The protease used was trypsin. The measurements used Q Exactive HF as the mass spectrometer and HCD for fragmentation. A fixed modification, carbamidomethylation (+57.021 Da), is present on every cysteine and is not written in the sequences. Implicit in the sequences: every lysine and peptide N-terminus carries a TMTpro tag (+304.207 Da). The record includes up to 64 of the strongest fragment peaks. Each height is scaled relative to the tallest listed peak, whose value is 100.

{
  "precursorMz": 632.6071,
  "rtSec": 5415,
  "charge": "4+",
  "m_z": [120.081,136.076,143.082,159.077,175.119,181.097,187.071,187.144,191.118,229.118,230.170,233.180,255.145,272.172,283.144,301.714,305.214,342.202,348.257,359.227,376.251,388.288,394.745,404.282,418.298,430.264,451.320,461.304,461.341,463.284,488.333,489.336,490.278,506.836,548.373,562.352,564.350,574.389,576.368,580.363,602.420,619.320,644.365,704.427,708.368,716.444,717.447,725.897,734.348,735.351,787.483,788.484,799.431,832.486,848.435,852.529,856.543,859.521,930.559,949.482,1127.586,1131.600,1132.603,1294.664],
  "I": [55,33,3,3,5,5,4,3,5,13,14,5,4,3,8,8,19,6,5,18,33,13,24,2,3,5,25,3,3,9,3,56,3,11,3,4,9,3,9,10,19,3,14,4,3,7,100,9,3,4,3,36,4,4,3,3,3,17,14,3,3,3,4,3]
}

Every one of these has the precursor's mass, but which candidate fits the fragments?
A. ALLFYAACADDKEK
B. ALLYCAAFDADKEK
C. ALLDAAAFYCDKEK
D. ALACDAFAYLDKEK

C

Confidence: confident, 99%
What each peak is: imm. F (120.081); imm. Y (136.076); int. AA (143.082); int. DA-CO (159.077); int. DA (187.071); int. LD (229.118); cleaved tag (305.214); int. LLD (342.202); a1 (348.257); b1 (376.251); y1 (451.320); a2 (461.341); b2 (489.336); y3 2+ (506.836); y2-H2O (562.352); y4 2+ (564.350); y2 (580.363); b3 (602.420); y5 2+ (644.365); int. CDK (708.368); b4 (717.447); y6 2+ (725.897); b5 (788.484); y7 2+ (799.431); b6 (859.521); b7 (930.559)